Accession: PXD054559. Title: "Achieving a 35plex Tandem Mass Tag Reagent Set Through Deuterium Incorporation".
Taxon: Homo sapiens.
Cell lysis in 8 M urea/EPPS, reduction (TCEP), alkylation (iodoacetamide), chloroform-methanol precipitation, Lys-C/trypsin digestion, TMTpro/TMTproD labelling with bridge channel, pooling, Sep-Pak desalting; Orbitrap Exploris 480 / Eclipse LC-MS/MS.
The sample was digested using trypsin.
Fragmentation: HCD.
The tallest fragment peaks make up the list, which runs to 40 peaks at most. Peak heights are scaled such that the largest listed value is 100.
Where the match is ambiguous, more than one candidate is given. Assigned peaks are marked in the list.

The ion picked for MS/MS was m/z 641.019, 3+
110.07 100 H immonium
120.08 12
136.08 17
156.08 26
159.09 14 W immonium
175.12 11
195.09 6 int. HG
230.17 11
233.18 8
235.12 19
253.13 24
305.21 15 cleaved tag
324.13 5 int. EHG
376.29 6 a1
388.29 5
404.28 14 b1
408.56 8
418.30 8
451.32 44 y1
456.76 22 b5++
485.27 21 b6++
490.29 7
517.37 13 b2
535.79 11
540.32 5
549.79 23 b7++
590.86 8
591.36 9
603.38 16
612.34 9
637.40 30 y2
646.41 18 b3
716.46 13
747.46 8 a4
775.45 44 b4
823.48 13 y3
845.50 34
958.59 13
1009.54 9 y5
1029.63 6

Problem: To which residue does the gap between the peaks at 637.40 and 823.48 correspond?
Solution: Gap of 186.08 observed, consistent with residue mass 186.08 for tryptophan (W).

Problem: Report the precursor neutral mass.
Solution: With 1.00728 as the proton mass, (m/z − 1.00728) × 3 = 1920.035 Da.

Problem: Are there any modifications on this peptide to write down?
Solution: Yes, the peptide has a TMTpro tag on the N-terminus and a TMTpro tag on K10.

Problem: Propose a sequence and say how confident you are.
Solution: (+304.21)-VLEEHGEWWK(+304.21)
Estimated confidence: firm, 99%
Other contenders: none

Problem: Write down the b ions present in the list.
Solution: b1, b2, b3, b4, b5, b6 and b7.

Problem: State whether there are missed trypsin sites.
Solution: Count: 0.